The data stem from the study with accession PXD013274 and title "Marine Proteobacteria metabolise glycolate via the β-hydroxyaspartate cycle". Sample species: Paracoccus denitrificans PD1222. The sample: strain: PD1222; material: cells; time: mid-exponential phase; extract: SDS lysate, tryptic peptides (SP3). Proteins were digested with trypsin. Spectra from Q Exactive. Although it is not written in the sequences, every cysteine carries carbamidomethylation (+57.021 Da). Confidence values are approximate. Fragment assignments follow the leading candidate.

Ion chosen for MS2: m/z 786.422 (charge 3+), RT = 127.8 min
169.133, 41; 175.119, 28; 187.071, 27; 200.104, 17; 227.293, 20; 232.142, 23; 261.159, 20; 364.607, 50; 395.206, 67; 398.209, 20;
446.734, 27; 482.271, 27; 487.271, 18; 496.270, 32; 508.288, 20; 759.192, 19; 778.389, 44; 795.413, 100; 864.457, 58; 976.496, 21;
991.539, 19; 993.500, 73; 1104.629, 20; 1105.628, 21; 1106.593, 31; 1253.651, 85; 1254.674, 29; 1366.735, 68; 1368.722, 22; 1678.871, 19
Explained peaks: 175.119 (y1), 232.142 (y2), 395.206 (y3), 508.288 (y4), 864.457 (y7), 993.500 (y8), 1106.593 (y9), 1253.651 (y10), 1366.735 (y11), 200.104 (b2), 795.413 (b7), 398.209 (b7^2), 446.734 (b8^2), 991.539 (b9), 496.270 (b9^2), 1104.629 (b10), 778.389 (b7-NH3), 487.271 (b9-H2O^2), 261.159 (internal IF), 482.271 (internal IRDP), 1105.628 (b10 M+1)
Match: QAIRDPNPVIFLENEILYGR
Estimated confidence: almost certain
Other candidates: nothing close
Formula: C107H169N29O31; Monoisotopic mass: 2356.2539 Da; Bonds covered: 12 of 19; Source protein: Pyruvate dehydrogenase E1 component subunit beta (Pden_3891, A1B8W3); Residues: 290-309; Protein's organism: Paracoccus denitrificans; Precursor neutral mass: 2356.244 Da; Order taken from the database: Q1-A2, I3-N7, N14-I16